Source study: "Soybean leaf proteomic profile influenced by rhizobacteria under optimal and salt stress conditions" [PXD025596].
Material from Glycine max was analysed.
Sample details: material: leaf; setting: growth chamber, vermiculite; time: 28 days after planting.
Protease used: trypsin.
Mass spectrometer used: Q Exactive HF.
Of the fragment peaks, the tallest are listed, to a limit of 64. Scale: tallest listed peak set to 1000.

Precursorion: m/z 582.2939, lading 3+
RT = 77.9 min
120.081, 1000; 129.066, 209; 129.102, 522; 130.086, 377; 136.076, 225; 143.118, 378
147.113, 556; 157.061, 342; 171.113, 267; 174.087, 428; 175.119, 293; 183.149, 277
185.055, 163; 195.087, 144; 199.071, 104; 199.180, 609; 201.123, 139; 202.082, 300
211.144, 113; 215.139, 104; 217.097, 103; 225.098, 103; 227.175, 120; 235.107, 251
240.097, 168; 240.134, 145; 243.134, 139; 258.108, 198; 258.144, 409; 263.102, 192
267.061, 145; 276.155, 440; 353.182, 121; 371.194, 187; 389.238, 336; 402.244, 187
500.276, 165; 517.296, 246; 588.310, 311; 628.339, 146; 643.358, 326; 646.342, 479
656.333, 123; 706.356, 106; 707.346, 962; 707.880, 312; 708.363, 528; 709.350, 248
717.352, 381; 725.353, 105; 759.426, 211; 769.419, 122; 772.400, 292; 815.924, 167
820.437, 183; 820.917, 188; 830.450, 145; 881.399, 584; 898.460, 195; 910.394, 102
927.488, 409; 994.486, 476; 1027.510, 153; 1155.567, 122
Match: NSEELREGAIEQLEK
Match probability: 99%
Alternative assignments: -
Modifications: none
Elemental formula: C72H121N21O29
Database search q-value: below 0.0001
Observed mass: 1743.860 Da
Order taken from the database: L5-A9
Peaks accounted for: [(129.10, "y1-H2O"), (130.09, "y1-NH3"), (147.11, "y1"), (174.09, "a2"), (185.06, "b2-NH3"), (202.08, "b2"), (240.10, "internal-EGA-H2O"), (258.11, "internal-EGA"), (258.14, "y2-H2O"), (276.16, "y2"), (353.18, "internal-IEQ-H2O"), (371.19, "internal-IEQ"), (389.24, "y3"), (500.28, "y4-NH3"), (517.30, "y4"), (643.36, "y11++"), (646.34, "y5"), (707.88, "y12++"), (759.43, "y6"), (772.40, "y13++"), (815.92, "y14++")]